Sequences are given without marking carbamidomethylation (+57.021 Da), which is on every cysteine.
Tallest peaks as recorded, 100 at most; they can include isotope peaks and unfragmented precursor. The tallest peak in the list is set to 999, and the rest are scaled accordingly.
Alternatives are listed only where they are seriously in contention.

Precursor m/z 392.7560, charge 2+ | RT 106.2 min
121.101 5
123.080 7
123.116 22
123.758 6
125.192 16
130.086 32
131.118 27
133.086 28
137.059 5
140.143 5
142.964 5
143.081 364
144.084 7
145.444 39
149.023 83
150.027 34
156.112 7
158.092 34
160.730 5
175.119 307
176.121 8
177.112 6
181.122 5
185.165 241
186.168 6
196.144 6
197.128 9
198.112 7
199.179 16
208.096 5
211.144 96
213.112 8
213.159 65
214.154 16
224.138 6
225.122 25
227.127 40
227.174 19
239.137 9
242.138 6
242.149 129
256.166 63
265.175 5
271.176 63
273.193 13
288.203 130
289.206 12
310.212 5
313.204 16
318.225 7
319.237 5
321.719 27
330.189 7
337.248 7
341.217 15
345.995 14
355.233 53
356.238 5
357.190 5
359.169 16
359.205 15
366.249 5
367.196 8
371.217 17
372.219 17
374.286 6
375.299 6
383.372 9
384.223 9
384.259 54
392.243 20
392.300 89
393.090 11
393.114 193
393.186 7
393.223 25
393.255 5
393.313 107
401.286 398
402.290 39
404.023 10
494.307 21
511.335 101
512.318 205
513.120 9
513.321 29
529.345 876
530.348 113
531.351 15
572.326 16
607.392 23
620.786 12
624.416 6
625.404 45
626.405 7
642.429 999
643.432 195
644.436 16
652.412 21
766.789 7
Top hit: AALAGLLR
P(correct): 75%
Alternatives: something else [25%]
Fragment annotation: {"175.119": "y1 +R", "288.203": "y2 +L", "401.286": "y3 +L", "529.345": "y5 +AG", "265.175": "y5++", "642.429": "y6 +L", "321.719": "y6++", "143.081": "b2 +AA", "256.166": "b3 +L", "384.223": "b5 +AG", "158.092": "y1-NH3", "271.176": "y2-NH3", "384.259": "y3-NH3", "512.318": "y5-NH3", "625.404": "y6-NH3", "313.204": "y6-NH3++", "199.179": "LL-CO internal", "227.174": "LL internal", "242.149": "LAG internal", "355.233": "LAGL internal", "144.084": "b2 13C", "176.121": "y1 13C", "289.206": "y2 13C", "356.238": "LAGL internal 13C", "402.290": "y3 13C", "513.321": "y5-NH3 13C", "530.348": "y5 13C", "531.351": "y5 13C2", "626.405": "y6-NH3 13C", "643.432": "y6 13C", "644.436": "y6 13C2"}

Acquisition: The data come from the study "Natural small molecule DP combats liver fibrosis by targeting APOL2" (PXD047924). Organism: Homo sapiens. Sample details: strain: LX-2; material: hepatic stellate cells (live-cell labeling); comparison: 10 µM DP-PT probe versus no-probe control. The sample was digested using trypsin. Recorded with HCD fragmentation (instrument: Q Exactive).